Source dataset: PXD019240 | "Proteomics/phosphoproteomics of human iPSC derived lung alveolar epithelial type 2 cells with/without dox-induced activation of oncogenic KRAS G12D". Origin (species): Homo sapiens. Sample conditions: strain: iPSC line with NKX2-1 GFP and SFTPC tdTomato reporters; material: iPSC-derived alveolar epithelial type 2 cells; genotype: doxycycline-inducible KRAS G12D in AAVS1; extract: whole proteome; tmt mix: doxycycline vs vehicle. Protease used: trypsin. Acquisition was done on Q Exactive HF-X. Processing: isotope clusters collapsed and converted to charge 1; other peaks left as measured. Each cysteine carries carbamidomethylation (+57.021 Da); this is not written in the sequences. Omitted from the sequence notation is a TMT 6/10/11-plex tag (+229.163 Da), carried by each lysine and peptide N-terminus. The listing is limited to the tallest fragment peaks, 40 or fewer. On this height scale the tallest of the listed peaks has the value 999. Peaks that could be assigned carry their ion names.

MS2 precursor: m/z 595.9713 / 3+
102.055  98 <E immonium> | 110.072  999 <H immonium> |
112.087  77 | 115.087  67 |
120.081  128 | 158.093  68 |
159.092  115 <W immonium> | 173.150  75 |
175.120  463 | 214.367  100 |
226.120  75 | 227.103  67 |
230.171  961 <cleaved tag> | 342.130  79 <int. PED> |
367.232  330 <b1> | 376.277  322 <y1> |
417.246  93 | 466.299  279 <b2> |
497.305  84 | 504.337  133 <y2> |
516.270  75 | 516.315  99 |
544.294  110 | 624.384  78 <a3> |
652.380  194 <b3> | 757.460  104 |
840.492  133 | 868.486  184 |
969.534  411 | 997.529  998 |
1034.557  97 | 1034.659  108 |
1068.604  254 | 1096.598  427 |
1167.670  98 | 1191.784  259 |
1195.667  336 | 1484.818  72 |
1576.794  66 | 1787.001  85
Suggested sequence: HVWPEDCEQK
Posterior probability: 0.99
Mods: only the fixed ones
Chemical formula: C73[13C]8H122N18[15N]2O23S
Calculated mass: 1784.8921 Da
Precursor error: -0.0 ppm
Protein: Threonine synthase-like 1 (THNSL1, Q8IYQ7)
Location: 236-245
Order taken from the database: P4-E8